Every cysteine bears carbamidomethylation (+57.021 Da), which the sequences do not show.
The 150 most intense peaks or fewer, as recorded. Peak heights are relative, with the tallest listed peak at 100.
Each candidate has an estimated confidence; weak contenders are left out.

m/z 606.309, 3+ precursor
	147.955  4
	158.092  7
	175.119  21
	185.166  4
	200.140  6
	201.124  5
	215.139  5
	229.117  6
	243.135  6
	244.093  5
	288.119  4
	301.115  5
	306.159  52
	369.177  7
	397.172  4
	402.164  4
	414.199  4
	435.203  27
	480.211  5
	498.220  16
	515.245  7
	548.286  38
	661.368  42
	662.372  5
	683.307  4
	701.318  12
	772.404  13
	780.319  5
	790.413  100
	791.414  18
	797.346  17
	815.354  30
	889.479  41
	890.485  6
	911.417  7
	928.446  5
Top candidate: QDGLTGENLVELLEMR (prob. 0.99)
Modifications: none; Formula: C76H129N21O28S; Calculated monoisotopic mass: 1815.9037 Da; Intensity explained: 94%; Backbone bonds with an ion: 13 of 15; Order not fixed by the main ion series: Q1-D2, G6-E7
Peak labels: 158.092 y1-NH3; 175.119 y1; 201.124 internal VE-CO; 215.139 internal LT; 229.117 internal VE; 243.135 internal EL; 244.093 b2; 288.119 internal TGE; 301.115 b3; 306.159 y2; 397.172 b4-NH3; 402.164 internal TGEN; 414.199 b4; 435.203 y3; 498.220 b5-NH3; 515.245 b5; 548.286 y4; 661.368 y5; 662.372 y5 isotope; 683.307 b7-H2O; 701.318 b7; 772.404 y6-H2O; 790.413 y6; 791.414 y6 isotope; 797.346 b8-H2O; 815.354 b8; 889.479 y7; 890.485 y7 isotope; 911.417 b9-NH3; 928.446 b9

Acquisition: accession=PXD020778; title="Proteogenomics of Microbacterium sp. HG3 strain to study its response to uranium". Sample from Microbacterium sp. Sample conditions: strain: HG3. Proteins were subjected to digestion with trypsin. Analysis was carried out on Q Exactive HF.